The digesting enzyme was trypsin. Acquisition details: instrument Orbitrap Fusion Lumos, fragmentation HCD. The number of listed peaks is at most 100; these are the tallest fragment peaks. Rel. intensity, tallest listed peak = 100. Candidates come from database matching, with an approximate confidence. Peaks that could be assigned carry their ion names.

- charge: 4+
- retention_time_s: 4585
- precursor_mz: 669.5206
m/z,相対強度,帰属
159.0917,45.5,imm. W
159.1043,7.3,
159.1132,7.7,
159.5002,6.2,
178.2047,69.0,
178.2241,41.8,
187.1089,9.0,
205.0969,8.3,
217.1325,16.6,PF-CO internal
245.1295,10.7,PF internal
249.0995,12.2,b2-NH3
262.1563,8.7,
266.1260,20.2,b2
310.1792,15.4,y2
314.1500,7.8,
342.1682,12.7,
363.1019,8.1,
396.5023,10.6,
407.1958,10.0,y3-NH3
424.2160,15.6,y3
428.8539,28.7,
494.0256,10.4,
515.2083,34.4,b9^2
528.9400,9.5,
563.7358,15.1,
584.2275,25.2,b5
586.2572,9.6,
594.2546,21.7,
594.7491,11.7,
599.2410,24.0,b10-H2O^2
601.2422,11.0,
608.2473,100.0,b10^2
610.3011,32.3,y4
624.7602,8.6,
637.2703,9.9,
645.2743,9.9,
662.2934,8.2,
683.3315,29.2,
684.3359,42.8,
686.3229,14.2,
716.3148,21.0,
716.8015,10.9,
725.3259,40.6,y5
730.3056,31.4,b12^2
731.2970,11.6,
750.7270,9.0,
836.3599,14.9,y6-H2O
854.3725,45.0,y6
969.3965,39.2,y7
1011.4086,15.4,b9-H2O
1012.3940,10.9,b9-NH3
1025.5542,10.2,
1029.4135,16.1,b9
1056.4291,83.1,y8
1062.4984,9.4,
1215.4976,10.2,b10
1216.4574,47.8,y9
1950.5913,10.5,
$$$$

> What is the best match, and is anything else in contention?
1) HQSAC[Carbamidomethyl]KDSDWPFC[Carbamidomethyl]SDEDWNYK: very high, 99%

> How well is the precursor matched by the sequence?
From the calculated m/z, 669.5195, an error of +1.6 ppm follows.